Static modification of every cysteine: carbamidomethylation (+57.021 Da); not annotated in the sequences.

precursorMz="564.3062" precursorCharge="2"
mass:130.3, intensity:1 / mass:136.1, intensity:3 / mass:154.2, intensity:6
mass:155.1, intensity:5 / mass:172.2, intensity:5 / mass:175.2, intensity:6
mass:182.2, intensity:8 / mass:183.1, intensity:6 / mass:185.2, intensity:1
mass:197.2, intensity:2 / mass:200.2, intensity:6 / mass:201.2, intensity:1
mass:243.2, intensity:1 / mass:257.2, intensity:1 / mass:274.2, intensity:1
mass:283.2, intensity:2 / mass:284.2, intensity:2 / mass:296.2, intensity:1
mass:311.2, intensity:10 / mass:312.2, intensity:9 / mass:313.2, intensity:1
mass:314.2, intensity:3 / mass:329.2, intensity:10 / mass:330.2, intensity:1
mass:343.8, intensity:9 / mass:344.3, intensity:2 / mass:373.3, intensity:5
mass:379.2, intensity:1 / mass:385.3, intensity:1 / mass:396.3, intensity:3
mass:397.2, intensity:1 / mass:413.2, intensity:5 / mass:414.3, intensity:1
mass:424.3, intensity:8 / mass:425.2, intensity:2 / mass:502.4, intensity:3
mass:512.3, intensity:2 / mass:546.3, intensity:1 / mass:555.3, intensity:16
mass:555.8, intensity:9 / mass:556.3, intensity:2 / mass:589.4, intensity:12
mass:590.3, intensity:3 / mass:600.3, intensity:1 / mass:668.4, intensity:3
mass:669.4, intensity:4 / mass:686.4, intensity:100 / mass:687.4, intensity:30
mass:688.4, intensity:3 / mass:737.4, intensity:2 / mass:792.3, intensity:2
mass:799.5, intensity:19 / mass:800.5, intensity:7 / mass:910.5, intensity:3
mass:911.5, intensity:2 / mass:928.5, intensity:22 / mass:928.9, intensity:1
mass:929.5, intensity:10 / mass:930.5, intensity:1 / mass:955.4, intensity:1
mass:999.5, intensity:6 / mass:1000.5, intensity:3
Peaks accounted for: 175.2 is y1 +R; 274.2 is y2 +V; 373.3 is y3 +V; 502.4 is y4 +E; 589.4 is y5 +S; 686.4 is y6 +P; 343.8 is y6^2; 799.5 is y7 +L; 928.5 is y8 +E; 999.5 is y9 +A; 200.2 is b2 +QA; 329.2 is b3 +E; 668.4 is y6-H2O; 669.4 is y6-NH3; 910.5 is y8-H2O; 182.2 is b2-H2O; 311.2 is b3-H2O; 424.3 is b4-H2O; 172.2 is a2; 555.3 is parent-H2O^2; 590.3 is y5+i; 687.4 is y6+i; 800.5 is y7+i; 1000.5 is y9+i
Sequence: QAELPSEVVR - very high, 99%
Mods: none
Elemental formula: C48H82N14O17
Calculated mass: 1126.5982 Da
Mass error: -0.3 ppm
Share of listed intensity explained: 75%
Backbone bonds with an ion: 9 of 9
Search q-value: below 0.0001
Protein: Ribosome hibernation promoting factor (hpf, Q10ZL6)

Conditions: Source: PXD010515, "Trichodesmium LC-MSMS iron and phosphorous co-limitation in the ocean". Organism: Trichodesmium erythraeum IMS101. Experimental condition: strain: IMS101. The protein sample was treated with trypsin for digestion. Acquisition was done on Orbitrap Fusion. Fragment masses are of low resolution, good to about 0.5 m/z.